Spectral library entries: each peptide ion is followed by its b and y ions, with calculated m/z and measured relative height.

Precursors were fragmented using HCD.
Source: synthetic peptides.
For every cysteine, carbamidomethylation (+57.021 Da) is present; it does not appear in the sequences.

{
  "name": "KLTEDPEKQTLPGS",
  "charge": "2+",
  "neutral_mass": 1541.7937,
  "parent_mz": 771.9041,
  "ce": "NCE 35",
  "peakList": [[163.071, 1, "y2"], [242.186, 7, "b2"], [260.124, 100, "y3"], [343.234, 3, "b3"], [373.208, 5, "y4"], [472.277, 3, "b4"], [535.280, 2, "b9^2"], [585.804, 3, "b10^2"], [587.304, 21, "b5"], [642.346, 2, "b11^2"], [684.356, 1, "b6"], [813.399, 7, "b7"], [941.494, 6, "b8"], [956.505, 3, "y9"], [1069.552, 2, "b9"], [1170.600, 3, "b10"], [1283.684, 10, "b11"]]
}

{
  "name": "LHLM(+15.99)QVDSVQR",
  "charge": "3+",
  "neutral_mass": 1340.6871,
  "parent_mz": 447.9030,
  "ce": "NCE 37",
  "peakList": [[175.119, 31, "y1"], [251.150, 58, "b2"], [256.138, 9, "b4^2"], [303.178, 29, "y2"], [320.168, 2, "b5^2"], [364.234, 60, "b3"], [402.246, 16, "y3"], [489.278, 79, "y4"], [511.270, 40, "b4"], [604.305, 100, "y5"], [639.328, 19, "b5"], [703.373, 7, "y6"], [831.432, 1, "y7"]]
}

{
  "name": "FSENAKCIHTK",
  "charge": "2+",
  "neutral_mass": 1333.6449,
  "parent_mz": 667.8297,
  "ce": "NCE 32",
  "peakList": [[147.113, 19, "y1"], [235.108, 32, "b2"], [248.160, 85, "y2"], [364.150, 8, "b3"], [385.219, 54, "y3"], [393.718, 2, "y6^2"], [429.237, 5, "y7^2"], [478.193, 11, "b4"], [486.258, 36, "y8^2"], [498.303, 13, "y4"], [544.253, 27, "b9^2"], [549.230, 23, "b5"], [550.779, 39, "y9^2"], [594.296, 100, "y10^2"], [658.334, 67, "y5"], [677.325, 6, "b6"], [786.429, 52, "y6"], [837.356, 13, "b7"], [857.466, 38, "y7"], [950.440, 20, "b8"], [971.509, 39, "y8"], [1087.499, 29, "b9"], [1100.552, 23, "y9"], [1187.584, 7, "y10"], [1188.547, 10, "b10"]]
}

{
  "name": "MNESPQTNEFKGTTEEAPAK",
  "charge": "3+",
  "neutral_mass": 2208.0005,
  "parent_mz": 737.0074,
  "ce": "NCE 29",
  "peakList": [[147.113, 3, "y1"], [218.150, 1, "y2"], [246.091, 33, "b2"], [315.203, 25, "y3"], [375.133, 18, "b3"], [386.240, 10, "y4"], [462.165, 8, "b4"], [515.282, 3, "y5"], [516.272, 4, "y10^2"], [589.806, 3, "y11^2"], [644.325, 2, "y6"], [654.328, 2, "y12^2"], [711.349, 4, "y13^2"], [745.373, 4, "y7"], [761.873, 14, "y14^2"], [825.902, 6, "y15^2"], [846.420, 4, "y8"], [874.429, 100, "y16^2"], [903.442, 15, "y9"], [917.945, 53, "y17^2"], [982.466, 30, "y18^2"], [1039.487, 19, "y19^2"], [1178.605, 4, "y11"], [1307.648, 1, "y12"], [1363.595, 1, "b12"], [1421.691, 2, "y13"], [1522.738, 3, "y14"]]
}

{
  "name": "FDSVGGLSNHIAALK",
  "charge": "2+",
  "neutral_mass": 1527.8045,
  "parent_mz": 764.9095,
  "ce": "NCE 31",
  "peakList": [[147.113, 21, "y1"], [260.197, 16, "y2"], [263.103, 51, "b2"], [331.234, 14, "y3"], [350.135, 52, "b3"], [402.271, 22, "y4"], [506.225, 3, "b5"], [512.301, 7, "y10^2"], [515.355, 9, "y5"], [540.812, 36, "y11^2"], [590.346, 15, "y12^2"], [633.862, 22, "y13^2"], [652.414, 10, "y6"], [676.330, 2, "b7"], [691.375, 9, "y14^2"], [691.857, 7, "b14^2"], [766.457, 10, "y7"], [853.489, 37, "y8"], [966.573, 11, "y9"], [1014.464, 6, "b10"], [1023.595, 25, "y10"], [1080.616, 100, "y11"], [1127.548, 7, "b11"], [1179.684, 12, "y12"], [1198.585, 6, "b12"], [1266.716, 9, "y13"], [1269.622, 8, "b13"], [1381.743, 2, "y14"], [1382.706, 7, "b14"]]
}

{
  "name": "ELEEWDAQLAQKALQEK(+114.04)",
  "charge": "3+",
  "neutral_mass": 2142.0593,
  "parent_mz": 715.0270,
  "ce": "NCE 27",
  "peakList": [[243.134, 44, "b2"], [261.156, 56, "y1"], [372.177, 34, "b3"], [390.198, 38, "y2"], [501.219, 29, "b4"], [515.288, 9, "y8^2"], [518.257, 23, "y3"], [631.341, 17, "y4"], [635.859, 18, "y10^2"], [671.378, 31, "y11^2"], [702.378, 8, "y5"], [728.891, 58, "y12^2"], [813.412, 12, "b14^2"], [821.931, 100, "y13^2"], [830.473, 18, "y6"], [877.441, 15, "b15^2"], [886.452, 36, "y14^2"], [941.963, 24, "b16^2"], [950.974, 51, "y15^2"], [958.532, 26, "y7"], [1029.569, 33, "y8"], [1142.653, 11, "y9"]]
}

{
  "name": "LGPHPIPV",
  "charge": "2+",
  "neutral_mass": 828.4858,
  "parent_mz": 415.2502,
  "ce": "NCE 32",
  "peakList": [[171.113, 4, "b2"], [215.139, 100, "y2"], [268.166, 1, "b3"], [308.184, 1, "b6^2"], [330.197, 2, "y6^2"], [356.711, 1, "b7^2"], [405.224, 25, "b4"], [425.276, 1, "y4"], [502.277, 31, "b5"], [615.361, 49, "b6"], [716.409, 2, "y7"]]
}

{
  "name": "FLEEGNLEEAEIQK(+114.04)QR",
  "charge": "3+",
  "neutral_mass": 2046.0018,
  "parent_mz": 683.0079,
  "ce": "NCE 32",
  "peakList": [[175.119, 37, "y1"], [261.160, 53, "b2"], [303.178, 27, "y2"], [390.202, 12, "b3"], [393.733, 5, "y5^2"], [519.245, 6, "b4"], [545.315, 59, "y3"], [673.374, 100, "y4"], [690.309, 9, "b6"], [786.458, 78, "y5"], [803.393, 3, "b7"], [915.501, 60, "y6"], [986.538, 73, "y7"], [1115.580, 74, "y8"], [1244.623, 45, "y9"], [1357.707, 13, "y10"]]
}